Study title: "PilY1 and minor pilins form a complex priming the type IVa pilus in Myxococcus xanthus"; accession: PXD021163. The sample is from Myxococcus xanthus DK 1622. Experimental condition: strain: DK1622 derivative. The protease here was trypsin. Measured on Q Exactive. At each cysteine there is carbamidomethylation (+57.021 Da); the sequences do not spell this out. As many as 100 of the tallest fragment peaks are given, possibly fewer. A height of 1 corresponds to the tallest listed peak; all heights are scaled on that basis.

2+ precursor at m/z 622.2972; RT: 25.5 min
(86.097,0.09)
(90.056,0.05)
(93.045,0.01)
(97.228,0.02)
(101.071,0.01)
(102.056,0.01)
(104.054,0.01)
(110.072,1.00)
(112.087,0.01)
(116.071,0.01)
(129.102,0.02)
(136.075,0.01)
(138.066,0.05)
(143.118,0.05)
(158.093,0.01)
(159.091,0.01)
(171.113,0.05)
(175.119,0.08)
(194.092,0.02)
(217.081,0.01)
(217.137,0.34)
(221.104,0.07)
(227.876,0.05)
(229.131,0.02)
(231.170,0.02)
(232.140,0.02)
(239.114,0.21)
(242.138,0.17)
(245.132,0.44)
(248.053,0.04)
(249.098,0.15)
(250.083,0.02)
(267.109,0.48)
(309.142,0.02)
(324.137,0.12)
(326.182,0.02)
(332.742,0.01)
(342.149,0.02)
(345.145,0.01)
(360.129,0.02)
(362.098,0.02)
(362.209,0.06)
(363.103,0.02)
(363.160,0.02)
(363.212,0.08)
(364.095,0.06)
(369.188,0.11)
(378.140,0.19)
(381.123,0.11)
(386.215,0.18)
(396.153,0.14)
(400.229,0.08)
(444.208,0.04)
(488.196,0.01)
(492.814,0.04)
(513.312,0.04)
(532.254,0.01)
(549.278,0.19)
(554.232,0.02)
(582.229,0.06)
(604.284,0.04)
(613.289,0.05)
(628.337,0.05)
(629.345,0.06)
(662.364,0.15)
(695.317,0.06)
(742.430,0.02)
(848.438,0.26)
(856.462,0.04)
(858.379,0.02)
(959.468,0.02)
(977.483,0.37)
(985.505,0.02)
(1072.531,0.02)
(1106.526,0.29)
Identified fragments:
  175.119 y1
  232.140 y2
  386.215 y4
  549.278 y5
  662.364 y6
  848.438 y7
  977.483 y8
  1106.526 y9
  267.109 b2
  396.153 b3
  582.229 b4
  695.317 b5
  858.379 b6
  158.093 y1-NH3
  369.188 y4-NH3
  532.254 y5-NH3
  959.468 y8-H2O
  249.098 b2-H2O
  378.140 b3-H2O
  239.114 a2
  554.232 a4
  613.289 parent-H2O 2+
  86.097 immonium L/I
  102.056 immonium E
  110.072 immonium H
  112.087 immonium R-NH3
  136.075 immonium Y
  159.091 immonium W
Interpretation: HEEWIYPGGR
ID confidence: 99%
PTMs: none | Formula: C57H78N16O16 | Monoisotopic mass: 1242.5782 Da | Matched intensity: 62% | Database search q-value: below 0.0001 | Source protein: Lipoprotein (MXAN_3698, Q1D638) | Protein positions: 217-226 | Precursor neutral mass: 1242.580 Da